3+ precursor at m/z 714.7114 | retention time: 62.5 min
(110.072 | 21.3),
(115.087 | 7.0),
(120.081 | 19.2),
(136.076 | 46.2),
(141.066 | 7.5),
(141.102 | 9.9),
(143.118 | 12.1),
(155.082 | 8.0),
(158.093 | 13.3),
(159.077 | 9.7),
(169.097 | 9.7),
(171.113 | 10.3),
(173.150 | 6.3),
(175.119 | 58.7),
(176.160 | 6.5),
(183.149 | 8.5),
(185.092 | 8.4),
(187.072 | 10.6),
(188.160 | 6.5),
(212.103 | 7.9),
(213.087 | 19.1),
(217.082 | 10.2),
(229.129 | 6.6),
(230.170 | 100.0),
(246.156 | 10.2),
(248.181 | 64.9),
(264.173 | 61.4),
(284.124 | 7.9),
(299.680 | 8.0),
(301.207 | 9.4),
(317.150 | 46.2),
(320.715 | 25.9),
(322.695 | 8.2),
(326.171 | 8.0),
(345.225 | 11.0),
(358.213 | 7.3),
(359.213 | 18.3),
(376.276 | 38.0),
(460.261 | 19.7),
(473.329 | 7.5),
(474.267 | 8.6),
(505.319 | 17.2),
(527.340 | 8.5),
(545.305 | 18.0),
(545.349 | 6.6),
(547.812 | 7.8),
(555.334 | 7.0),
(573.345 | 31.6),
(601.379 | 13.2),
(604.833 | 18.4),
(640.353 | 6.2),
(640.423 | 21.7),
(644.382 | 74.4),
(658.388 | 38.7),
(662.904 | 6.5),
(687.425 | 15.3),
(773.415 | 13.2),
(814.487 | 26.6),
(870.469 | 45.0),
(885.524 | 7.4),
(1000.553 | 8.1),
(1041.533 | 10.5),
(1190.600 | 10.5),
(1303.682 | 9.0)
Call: (+229.16)-ETIAAVADTGNPDLAEVAR [confident]
PTMs: a TMT 6/10/11-plex tag on the N-terminus
Molecular formula: C88[13C]4H153N24[15N]O33
Precursor mass error: -2.0 ppm
Matched intensity: 45%
Protein's organism: Synechococcus elongatus
Observed mass: 2141.112 Da
Labelled peaks:
(110.072 | 21.3) "unknown",
(115.087 | 7.0) "unknown",
(120.081 | 19.2) "unknown",
(136.076 | 46.2) "unknown",
(141.066 | 7.5) "unknown",
(141.102 | 9.9) "unknown",
(143.118 | 12.1) "unknown",
(155.082 | 8.0) "unknown",
(158.093 | 13.3) "y1-NH3",
(159.077 | 9.7) "unknown",
(169.097 | 9.7) "unknown",
(171.113 | 10.3) "unknown",
(173.150 | 6.3) "unknown",
(175.119 | 58.7) "y1",
(176.160 | 6.5) "unknown",
(183.149 | 8.5) "unknown",
(185.092 | 8.4) "unknown",
(187.072 | 10.6) "unknown",
(188.160 | 6.5) "unknown",
(212.103 | 7.9) "unknown",
(213.087 | 19.1) "unknown",
(217.082 | 10.2) "unknown",
(229.129 | 6.6) "y2-NH3",
(230.170 | 100.0) "tag ion",
(246.156 | 10.2) "y2",
(248.181 | 64.9) "unknown",
(264.173 | 61.4) "unknown",
(284.124 | 7.9) "unknown",
(299.680 | 8.0) "unknown",
(301.207 | 9.4) "unknown",
(317.150 | 46.2) "unknown",
(320.715 | 25.9) "unknown",
(322.695 | 8.2) "unknown",
(326.171 | 8.0) "int PDL",
(345.225 | 11.0) "y3",
(358.213 | 7.3) "unknown",
(359.213 | 18.3) "b1",
(376.276 | 38.0) "unknown",
(460.261 | 19.7) "b2",
(473.329 | 7.5) "unknown",
(474.267 | 8.6) "y4",
(505.319 | 17.2) "unknown",
(527.340 | 8.5) "unknown",
(545.305 | 18.0) "y5",
(545.349 | 6.6) "a3",
(547.812 | 7.8) "unknown",
(555.334 | 7.0) "b3-H2O",
(573.345 | 31.6) "b3",
(601.379 | 13.2) "unknown",
(604.833 | 18.4) "unknown",
(640.353 | 6.2) "unknown",
(640.423 | 21.7) "unknown",
(644.382 | 74.4) "b4",
(658.388 | 38.7) "y6",
(662.904 | 6.5) "unknown",
(687.425 | 15.3) "unknown",
(773.415 | 13.2) "y7",
(814.487 | 26.6) "b6",
(870.469 | 45.0) "y8",
(885.524 | 7.4) "b7",
(1000.553 | 8.1) "b8",
(1041.533 | 10.5) "y10",
(1190.600 | 10.5) "unknown",
(1303.682 | 9.0) "unknown"

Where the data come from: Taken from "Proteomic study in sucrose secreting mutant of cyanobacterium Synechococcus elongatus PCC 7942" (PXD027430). organism=Synechococcus elongatus PCC 7942 = FACHB-805. Experimental condition: strain: PCC 7942. The digestion used trypsin. Measured on Q Exactive HF.